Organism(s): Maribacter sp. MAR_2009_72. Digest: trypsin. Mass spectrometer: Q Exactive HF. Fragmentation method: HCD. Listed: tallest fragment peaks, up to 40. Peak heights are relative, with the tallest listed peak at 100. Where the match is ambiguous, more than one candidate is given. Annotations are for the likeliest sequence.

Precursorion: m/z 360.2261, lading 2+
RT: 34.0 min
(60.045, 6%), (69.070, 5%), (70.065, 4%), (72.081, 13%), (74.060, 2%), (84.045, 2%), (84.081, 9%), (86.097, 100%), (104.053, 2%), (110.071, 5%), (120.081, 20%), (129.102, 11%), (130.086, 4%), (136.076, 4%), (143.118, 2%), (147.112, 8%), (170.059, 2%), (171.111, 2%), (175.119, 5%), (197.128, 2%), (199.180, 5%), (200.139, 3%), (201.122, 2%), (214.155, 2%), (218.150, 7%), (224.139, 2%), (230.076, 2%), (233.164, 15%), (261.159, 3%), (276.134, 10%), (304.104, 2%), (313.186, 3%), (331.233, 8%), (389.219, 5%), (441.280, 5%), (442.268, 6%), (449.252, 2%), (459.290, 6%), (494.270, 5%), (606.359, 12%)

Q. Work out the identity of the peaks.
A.
* 84.08 = imm. K-17
* 86.10 = imm. L/I
* 120.08 = imm. F
* 129.10 = y1-18
* 130.09 = y1-17
* 143.12 = a2
* 147.11 = y1
* 171.11 = b2
* 200.14 = y2-18
* 201.12 = y2-17
* 214.16 = a3
* 218.15 = y2
* 224.14 = b3-18
* 233.16 = FL-28 internal
* 261.16 = FL internal
* 276.13 = GAF internal
* 331.23 = y3
* 389.22 = b4
* 606.36 = y6

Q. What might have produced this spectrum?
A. LGAFLAK - firm

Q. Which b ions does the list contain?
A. b2 and b4.

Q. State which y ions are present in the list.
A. y1, y2, y3 and y6.

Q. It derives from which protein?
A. Putative NAD(P)H nitroreductase (SAMN05192545_2948, A0ABY0UTX7, Maribacter dokdonensis), residues 59 to 65 (not unique: other genes encoding it, 1).